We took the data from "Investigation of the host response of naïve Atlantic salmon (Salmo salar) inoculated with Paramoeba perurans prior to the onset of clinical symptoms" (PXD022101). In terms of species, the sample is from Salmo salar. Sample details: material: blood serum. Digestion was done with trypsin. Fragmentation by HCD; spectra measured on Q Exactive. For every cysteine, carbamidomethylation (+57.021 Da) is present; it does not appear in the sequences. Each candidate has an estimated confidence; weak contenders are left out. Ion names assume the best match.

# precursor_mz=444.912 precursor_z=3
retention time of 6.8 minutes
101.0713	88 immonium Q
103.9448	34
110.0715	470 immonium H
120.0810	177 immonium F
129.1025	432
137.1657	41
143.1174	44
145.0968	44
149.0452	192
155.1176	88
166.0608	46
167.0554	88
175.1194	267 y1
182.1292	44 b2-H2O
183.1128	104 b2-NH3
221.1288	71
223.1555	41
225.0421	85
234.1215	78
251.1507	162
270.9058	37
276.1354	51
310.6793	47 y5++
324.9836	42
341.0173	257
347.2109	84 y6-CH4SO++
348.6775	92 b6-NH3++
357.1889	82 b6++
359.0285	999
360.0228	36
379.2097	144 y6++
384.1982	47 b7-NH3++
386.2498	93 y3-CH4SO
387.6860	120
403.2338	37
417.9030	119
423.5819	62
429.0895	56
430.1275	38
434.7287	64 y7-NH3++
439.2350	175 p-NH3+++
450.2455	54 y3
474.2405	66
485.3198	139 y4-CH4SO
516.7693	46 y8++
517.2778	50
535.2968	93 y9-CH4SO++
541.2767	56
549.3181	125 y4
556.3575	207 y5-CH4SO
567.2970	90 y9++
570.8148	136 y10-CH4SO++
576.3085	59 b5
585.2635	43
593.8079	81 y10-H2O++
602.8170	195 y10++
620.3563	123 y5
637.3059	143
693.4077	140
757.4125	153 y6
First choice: KATFQHAVM(+15.99)KR
Certainty: 0.99
Alternative assignments: none in contention
Formula: C58H97N19O15S
Explained intensity: 48%
Bonds covered: 8 of 10
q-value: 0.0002
Measured neutral mass: 1331.714 Da
Order not fixed by the main ion series: F4-Q5, M9-K10